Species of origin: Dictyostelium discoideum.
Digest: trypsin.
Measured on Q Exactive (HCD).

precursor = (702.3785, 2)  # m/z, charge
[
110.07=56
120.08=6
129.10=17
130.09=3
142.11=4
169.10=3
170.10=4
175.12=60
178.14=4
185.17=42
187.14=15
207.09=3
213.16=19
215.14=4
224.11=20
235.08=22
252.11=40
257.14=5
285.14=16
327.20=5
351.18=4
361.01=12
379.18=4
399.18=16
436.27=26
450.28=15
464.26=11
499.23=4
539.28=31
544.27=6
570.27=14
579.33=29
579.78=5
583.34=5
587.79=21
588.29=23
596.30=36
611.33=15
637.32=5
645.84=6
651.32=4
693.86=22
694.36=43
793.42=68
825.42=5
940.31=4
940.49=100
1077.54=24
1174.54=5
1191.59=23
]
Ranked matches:
1. LVNHFVDEFKR (0.99)
Modified residues: none | Formula: C65H98N18O17 | Error: +4.8 ppm | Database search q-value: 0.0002
Peak labels: y1 (175.12), y3 (450.28), y4 (579.33), y5 (694.36), y6 (793.42), y7 (940.49), y8 (1077.54), y8^2 (539.28), y9 (1191.59), y9^2 (596.30), y10^2 (645.84), b2 (213.16), b3 (327.20), b4 (464.26), b5 (611.33), b7 (825.42), y9-NH3^2 (587.79), y10-NH3^2 (637.32), a2 (185.17), a4 (436.27), a5 (583.34), prec-NH3^2 (693.86), int(NH-CO) (224.11), int(NH) (252.11), int(HF-CO) (257.14), int(HF) (285.14), int(VNH) (351.18), int(NHF) (399.18), int(HFVD) (499.23), imm(H) (110.07), imm(F) (120.08), y9-NH3^2 M+1 (588.29)